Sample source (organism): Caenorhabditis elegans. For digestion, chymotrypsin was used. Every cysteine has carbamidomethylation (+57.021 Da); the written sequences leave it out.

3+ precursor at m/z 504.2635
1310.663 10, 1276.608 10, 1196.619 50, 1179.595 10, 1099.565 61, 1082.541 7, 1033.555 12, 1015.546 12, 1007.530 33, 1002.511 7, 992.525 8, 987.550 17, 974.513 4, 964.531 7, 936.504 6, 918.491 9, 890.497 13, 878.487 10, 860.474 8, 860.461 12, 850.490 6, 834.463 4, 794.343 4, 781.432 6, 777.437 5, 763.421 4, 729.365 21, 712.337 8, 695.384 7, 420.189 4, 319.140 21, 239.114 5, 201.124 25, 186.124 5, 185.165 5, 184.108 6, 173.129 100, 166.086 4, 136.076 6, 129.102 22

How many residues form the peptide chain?
13 residues in total.

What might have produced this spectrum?
SLNPPIRQGQTHY (secure, 99%)

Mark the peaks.
136.076 (Imm-Y), 173.129 (a2), 201.124 (b2), 239.114 (internal TH), 319.140 (y2), 420.189 (y3), 1002.511 (y8), 1082.541 (y9-NH3), 1099.565 (y9), 1179.595 (y10-NH3), 1196.619 (y10), 1310.663 (y11)

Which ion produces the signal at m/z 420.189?
The m/z 420.189 peak is y3, meaning the last 3 residues (THY), charge 1+.

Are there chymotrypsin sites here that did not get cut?
The sequence shows 1: after L2.

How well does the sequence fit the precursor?
Calculated m/z 504.2636 implies an error of -0.1 ppm.